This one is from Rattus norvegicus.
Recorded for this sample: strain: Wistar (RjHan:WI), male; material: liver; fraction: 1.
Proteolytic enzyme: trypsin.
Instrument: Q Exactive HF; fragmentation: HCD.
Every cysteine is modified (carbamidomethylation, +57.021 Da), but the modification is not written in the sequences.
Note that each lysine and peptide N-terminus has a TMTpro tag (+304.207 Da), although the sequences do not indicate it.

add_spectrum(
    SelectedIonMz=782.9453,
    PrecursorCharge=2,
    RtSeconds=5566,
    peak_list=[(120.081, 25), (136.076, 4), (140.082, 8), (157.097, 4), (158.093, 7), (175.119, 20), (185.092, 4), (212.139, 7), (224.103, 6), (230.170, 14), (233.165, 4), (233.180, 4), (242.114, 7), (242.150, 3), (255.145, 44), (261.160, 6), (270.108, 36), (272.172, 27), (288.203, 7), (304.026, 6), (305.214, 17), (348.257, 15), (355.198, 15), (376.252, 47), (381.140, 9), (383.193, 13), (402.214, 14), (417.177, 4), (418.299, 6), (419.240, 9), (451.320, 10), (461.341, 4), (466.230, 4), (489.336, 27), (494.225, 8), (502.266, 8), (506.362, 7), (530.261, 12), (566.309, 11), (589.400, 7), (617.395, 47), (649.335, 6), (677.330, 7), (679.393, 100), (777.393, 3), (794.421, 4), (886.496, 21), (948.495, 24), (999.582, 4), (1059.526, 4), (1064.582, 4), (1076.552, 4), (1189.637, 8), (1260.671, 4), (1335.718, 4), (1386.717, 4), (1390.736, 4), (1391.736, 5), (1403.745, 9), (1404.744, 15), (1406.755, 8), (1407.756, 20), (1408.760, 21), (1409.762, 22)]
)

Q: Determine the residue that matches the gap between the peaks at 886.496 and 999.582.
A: A residue mass of 113.084, that of leucine or isoleucine (L/I), matches the observed gap of 113.086.

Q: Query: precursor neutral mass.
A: 1563.876 Da, where the mass equals 2 times (m/z − 1.00728).

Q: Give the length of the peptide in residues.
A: The peptide has 11 residues.

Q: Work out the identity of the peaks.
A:
ion	m/z
y5	679.39
b3	617.40
b1	376.25
y2-NH3	255.15
internal-PGD	270.11
b2	489.34
y2	272.17
imm F	120.08
y8	948.50
b6	886.50
y1	175.12
cleaved tag	305.21
a1	348.26
y3-NH3	402.21
internal-PGDI	383.19
y9-NH3 2+	530.26
y4	566.31
y3	419.24
y10	1189.64
y1-NH3	158.09
a3	589.40
internal-PGDIFF	677.33
internal-IF	261.16
a2	461.34
y9-NH3	1059.53
y6	794.42
b7	999.58
internal-IF-CO	233.17
y9	1076.55
y6-NH3	777.39
internal-LQ	242.15

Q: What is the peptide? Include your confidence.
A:
* ALQPGDIFFPR, probability 99%

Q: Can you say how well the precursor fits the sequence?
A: By calculation the m/z is 782.9440, which means an error of +1.7 ppm.

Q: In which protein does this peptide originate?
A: 3-alpha-hydroxysteroid dehydrogenase (Akr1c9, P23457), residues 121 to 131.

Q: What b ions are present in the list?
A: b1, b2, b3, b6 and b7.

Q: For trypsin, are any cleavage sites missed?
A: It has none.